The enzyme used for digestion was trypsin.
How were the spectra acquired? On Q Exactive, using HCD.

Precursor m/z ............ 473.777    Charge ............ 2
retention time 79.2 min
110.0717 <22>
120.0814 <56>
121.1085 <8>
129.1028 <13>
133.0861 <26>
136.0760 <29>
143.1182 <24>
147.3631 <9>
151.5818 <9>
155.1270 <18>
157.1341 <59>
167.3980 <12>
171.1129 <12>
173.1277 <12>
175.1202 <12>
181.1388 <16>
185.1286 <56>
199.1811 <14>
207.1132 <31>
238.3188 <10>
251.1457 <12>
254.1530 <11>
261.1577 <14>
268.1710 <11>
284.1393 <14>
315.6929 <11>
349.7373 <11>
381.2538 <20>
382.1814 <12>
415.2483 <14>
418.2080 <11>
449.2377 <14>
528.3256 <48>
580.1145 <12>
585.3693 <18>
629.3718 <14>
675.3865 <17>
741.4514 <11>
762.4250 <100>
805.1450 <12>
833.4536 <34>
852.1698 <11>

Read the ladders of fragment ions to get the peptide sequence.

Precursor record: m/z 473.777 | charge 2+ | neutral mass 945.539 Da.

y series from the C-terminal end, starting value H2O + H+ (19.018):
y1 181.1388: +162.1210 = R(+6.02)
y2 268.1710: +87.0322 = S
y3 381.2538: +113.0828 = L/I
y4 528.3256: +147.0718 = F
y5 675.3865: +147.0609 = F
y6 762.4250: +87.0385 = S
y7 833.4536: +71.0286 = A
Beyond the last y ion, up to the whole peptide (MH+): 113.09 = L/I

So the match is LASFFLSR[+6.0201], and its mass works out to 945.538 Da. Caveat: nothing in these steps tells L from I.

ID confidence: 0.99
Interpreted peaks: 181.1388 (y1), 268.1710 (y2), 381.2538 (y3), 528.3256 (y4), 675.3865 (y5), 762.4250 (y6), 833.4536 (y7), 185.1286 (b2), 251.1457 (y2-NH3), 254.1530 (b3-H2O), 157.1341 (a2), 261.1577 (internal FL), 120.0814 (Imm-F)